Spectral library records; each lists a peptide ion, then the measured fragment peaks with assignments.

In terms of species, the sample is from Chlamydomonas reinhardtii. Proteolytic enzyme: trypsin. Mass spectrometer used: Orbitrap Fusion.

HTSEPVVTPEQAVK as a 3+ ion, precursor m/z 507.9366
110.071; I=24 <imm. H>,
117.066; I=8,
119.082; I=7,
128.107; I=8,
129.102; I=50 <y1-H2O>,
130.086; I=8 <y1-NH3>,
136.076; I=57,
147.113; I=35 <y1>,
155.127; I=8,
157.134; I=8,
171.113; I=36,
173.128; I=38,
175.119; I=10,
199.107; I=9,
201.123; I=26,
223.108; I=35,
239.113; I=18 <b2>,
251.103; I=33,
276.625; I=8 <b5²⁺>,
279.097; I=23,
286.140; I=100,
336.190; I=18 <y6²⁺>,
338.134; I=6,
355.161; I=24 <internal PEQ>,
395.155; I=8,
421.209; I=47,
426.201; I=16,
437.173; I=14 <b4-H2O>,
445.277; I=7 <y4>,
455.188; I=51 <b4>,
525.262; I=9 <internal PEQAV>,
552.240; I=9 <b5>,
633.294; I=17 <b6-H2O>,
651.308; I=46 <b6>,
671.372; I=53 <y6>,
714.369; I=7,
731.378; I=19,
772.415; I=25 <y7>,
831.384; I=7,
871.481; I=21 <y8>
Confidence: near certain